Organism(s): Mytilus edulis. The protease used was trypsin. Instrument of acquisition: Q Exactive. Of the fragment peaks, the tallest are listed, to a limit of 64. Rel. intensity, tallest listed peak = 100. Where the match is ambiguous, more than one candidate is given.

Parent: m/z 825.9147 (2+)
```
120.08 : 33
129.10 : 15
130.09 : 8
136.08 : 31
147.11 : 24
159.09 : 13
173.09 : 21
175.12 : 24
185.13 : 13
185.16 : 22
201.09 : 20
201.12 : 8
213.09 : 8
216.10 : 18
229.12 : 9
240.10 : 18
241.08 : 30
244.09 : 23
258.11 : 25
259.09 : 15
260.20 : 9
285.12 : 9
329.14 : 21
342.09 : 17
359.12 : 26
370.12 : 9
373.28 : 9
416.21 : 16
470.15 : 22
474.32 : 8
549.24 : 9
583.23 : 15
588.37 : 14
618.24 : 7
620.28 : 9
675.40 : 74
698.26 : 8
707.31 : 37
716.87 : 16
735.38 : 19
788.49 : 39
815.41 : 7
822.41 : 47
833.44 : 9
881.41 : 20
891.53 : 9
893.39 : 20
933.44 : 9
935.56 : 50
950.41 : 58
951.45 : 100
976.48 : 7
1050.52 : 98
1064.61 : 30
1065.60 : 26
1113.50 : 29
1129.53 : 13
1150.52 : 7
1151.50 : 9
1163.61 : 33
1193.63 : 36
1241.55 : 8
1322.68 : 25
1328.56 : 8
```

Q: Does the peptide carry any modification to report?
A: None to report.

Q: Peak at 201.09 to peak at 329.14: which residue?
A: A gap of 128.05 fits glutamine (Q), residue mass 128.06.

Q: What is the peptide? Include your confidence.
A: AEQEEEFISNTLLK
Assignment confidence: 99%

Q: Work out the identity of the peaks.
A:
120.08 → imm F
129.10 → y1-H2O
130.09 → y1-NH3
147.11 → y1
173.09 → a2
201.09 → b2
260.20 → y2
329.14 → b3
373.28 → y3
416.21 → internal-ISNT
474.32 → y4
588.37 → y5
675.40 → y6
698.26 → b6-H2O
716.87 → y12-H2O^2
788.49 → y7
935.56 → y8
1193.63 → y10
1322.68 → y11